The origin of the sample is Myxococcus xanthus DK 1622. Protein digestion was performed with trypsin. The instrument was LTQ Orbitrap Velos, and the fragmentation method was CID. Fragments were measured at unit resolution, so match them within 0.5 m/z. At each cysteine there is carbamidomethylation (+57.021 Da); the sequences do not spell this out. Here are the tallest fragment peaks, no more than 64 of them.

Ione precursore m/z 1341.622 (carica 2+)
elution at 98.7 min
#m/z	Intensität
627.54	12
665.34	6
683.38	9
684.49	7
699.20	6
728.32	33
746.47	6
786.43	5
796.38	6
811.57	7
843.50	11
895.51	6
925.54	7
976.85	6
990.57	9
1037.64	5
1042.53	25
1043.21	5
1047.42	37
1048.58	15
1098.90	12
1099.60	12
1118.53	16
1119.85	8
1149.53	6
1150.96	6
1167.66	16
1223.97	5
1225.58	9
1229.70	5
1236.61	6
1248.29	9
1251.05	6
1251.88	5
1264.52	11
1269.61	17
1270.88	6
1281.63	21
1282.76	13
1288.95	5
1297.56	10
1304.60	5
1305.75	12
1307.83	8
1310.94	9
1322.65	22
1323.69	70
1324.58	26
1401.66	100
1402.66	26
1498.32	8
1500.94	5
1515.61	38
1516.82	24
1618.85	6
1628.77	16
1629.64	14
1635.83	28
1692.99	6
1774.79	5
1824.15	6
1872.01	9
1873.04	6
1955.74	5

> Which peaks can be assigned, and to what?
y5 = 627.54 | y6 = 728.32 | y7 = 843.50 | y8 = 990.57 | y9 = 1047.42 | y10 = 1118.53 | y11 = 1304.60 | y12 = 1401.66 | y13 = 1515.61 | y14 = 1628.77 | y16 = 1872.01 | y18²⁺ = 1042.53 | y19²⁺ = 1098.90 | b7 = 811.57 | b10 = 1167.66 | b11 = 1281.63 | b14 = 1635.83 | b15 = 1692.99 | b9-NH3 = 1037.64 | b10-H2O = 1149.53 | b11-NH3 = 1264.52 | b14-NH3 = 1618.85 | y9 iso1 = 1048.58 | b11 iso1 = 1282.76 | y12 iso1 = 1402.66 | y14 iso1 = 1629.64 | y16 iso1 = 1873.04

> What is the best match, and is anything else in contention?
ENLELPDGWLNPWAGFDTPEPER
Estimated confidence: very strong

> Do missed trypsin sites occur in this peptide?
Count: 0.